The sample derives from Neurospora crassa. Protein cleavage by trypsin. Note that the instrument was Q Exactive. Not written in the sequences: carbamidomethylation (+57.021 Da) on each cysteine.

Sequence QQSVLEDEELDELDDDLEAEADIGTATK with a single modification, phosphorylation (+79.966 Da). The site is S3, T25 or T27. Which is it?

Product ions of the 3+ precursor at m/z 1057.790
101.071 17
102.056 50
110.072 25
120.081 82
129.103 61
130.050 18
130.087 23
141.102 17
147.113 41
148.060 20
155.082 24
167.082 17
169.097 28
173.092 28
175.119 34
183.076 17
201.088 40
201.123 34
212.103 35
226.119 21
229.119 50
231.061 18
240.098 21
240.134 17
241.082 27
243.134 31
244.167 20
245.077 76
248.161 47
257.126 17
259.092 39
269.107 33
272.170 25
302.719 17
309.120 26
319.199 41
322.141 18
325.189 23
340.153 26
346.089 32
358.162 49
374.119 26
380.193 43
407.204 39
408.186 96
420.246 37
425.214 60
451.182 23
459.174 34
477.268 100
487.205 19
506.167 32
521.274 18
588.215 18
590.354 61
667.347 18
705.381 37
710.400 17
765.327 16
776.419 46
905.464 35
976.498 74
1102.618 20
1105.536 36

It is on S3, making the peptide QQS(ph)VLEDEELDELDDDLEAEADIGTATK. Agreement with y(5)+ at 477.268, y(6)+ at 590.354 and y(10)+ at 976.498 is found for S3 but not for T25. A fit to y(5)+ at 477.268, y(6)+ at 590.354 and y(10)+ at 976.498 is obtained with S3 and not with T27.

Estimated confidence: very high
Fragment assignments:
101.07: a(1)+
102.06: imm(E)
129.10: y(1)-H2O+
130.09: y(1)-NH3+
147.11: y(1)+
240.10: b(2)-NH3+
248.16: y(2)+
257.13: b(2)+
319.20: y(3)+
340.15: internal LED-H2O
346.09: internal DDD
358.16: internal LED
374.12: internal EDE
420.25: y(4)+
425.21: b(4)-H3PO4+
459.17: internal LDDD
477.27: y(5)+
487.21: internal LEDE
506.17: b(4)-NH3+
590.35: y(6)+
667.35: b(6)-H3PO4+
705.38: y(7)+
765.33: b(6)+
776.42: y(8)+
905.46: y(9)+
976.50: y(10)+
1105.54: y(11)+